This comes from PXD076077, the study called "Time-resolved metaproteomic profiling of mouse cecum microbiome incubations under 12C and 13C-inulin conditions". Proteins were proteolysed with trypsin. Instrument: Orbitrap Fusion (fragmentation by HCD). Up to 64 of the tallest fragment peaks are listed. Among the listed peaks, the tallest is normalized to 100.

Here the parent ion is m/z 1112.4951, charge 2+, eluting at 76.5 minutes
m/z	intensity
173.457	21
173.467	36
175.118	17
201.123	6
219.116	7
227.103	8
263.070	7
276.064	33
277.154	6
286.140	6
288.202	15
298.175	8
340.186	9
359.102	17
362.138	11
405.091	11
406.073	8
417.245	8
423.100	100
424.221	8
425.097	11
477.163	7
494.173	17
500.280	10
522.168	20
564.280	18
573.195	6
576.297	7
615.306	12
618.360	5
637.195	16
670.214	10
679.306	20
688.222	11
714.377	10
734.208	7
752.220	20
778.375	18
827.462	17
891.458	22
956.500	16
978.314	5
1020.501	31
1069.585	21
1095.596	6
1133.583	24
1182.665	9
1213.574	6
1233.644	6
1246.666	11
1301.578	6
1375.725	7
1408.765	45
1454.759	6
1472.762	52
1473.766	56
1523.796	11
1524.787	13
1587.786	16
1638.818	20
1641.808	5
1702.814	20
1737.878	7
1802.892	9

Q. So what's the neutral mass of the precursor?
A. Take the m/z, subtract 1.00728, multiply what remains by 2, and you get 2222.976 Da.

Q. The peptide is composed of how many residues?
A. The peptide has 18 residues.

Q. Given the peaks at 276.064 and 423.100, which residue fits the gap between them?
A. Gap: 147.036 | Match: methionine (M) with oxidation | Residue mass: 147.035

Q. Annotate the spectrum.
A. 175.118 [y1 +R], 288.202 [y2 +I], 417.245 [y3 +E], 564.280 [y4 +M(ox)], 679.306 [y5 +D], 778.375 [y6 +V], 891.458 [y7 +L], 1020.501 [y8 +E], 1133.583 [y9 +L], 1246.666 [y10 +L], 1472.762 [y12 +PE], 1587.786 [y13 +D], 1702.814 [y14 +D], 276.064 [b2 +C(cam)D], 423.100 [b3 +M(ox)], 522.168 [b4 +V], 637.195 [b5 +D], 752.220 [b6 +D], 978.314 [b8 +PE], 500.280 [y4-CH4SO], 615.306 [y5-CH4SO], 714.377 [y6-CH4SO], 827.462 [y7-CH4SO], 956.500 [y8-CH4SO], 1069.585 [y9-CH4SO], 1182.665 [y10-CH4SO], 1408.765 [y12-CH4SO], 1454.759 [y12-H2O], 1523.796 [y13-CH4SO], 1638.818 [y14-CH4SO], 1737.878 [y15-CH4SO], 359.102 [b3-CH4SO], 405.091 [b3-H2O], 573.195 [b5-CH4SO], 688.222 [b6-CH4SO], 734.208 [b6-H2O], 494.173 [a4], 227.103 [PE internal], 263.070 [DM(ox) internal], 340.186 [PEL internal], 362.138 [DM(ox)V internal], 477.163 [DM(ox)VD internal], 1473.766 [y12 13C], 1524.787 [y13-CH4SO 13C]

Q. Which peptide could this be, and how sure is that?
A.
#1 C(cam)DM(ox)VDDPELLELVDM(ox)EIR - firm

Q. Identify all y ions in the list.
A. y1, y2, y3, y4, y5, y6, y7, y8, y9, y10, y12, y13 and y14.

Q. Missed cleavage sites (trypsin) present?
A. No missed cleavages.

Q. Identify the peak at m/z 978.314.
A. Peak at m/z 978.314, assigned b8: the first 8 residues (CDMVDDPE), charge 1+.